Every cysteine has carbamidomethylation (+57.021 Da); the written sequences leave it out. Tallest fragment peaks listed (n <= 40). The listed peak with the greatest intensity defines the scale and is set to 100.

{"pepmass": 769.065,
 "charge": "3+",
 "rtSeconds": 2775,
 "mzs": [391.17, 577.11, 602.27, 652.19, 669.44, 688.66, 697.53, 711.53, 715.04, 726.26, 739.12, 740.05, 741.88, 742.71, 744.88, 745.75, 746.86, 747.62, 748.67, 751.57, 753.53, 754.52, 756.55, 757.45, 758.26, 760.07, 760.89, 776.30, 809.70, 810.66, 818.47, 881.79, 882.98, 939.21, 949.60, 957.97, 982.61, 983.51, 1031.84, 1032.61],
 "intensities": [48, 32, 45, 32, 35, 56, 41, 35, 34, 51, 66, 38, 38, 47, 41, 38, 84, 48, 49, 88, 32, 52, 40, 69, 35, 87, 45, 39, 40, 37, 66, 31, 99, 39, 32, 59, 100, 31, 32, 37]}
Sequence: ELVSLKQEQQAFKQAADSER - fairly high, 90%
Modifications: none; Protein match: Cytoskeleton-associated protein 4 (Ckap4, Q8BMK4); Position in protein: 307-326; Protein's organism: Mus musculus; Observed mass: 2304.173 Da
Matched peaks: 391.17 (y_3) | 577.11 (y_5) | 726.26 (y_19(3+)) | 754.52 (y_13(2+)) | 776.30 (y_7) | 818.47 (y_14(2+)) | 939.21 (y_16(2+)) | 957.97 (b_17(2+)) | 982.61 (y_17(2+))

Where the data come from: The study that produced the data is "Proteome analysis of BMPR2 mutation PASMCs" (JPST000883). Material from Mus musculus was analysed. Sample conditions: material: pulmonary artery smooth muscle cells; genotype: BMPR2 mutant, PERK conditional knockout; treatment: hypoxia. Enzyme: trypsin. The mass spectrometer used for acquisition was Orbitrap Fusion ETD. Low-resolution MS/MS; allow 0.5 m/z on fragment masses.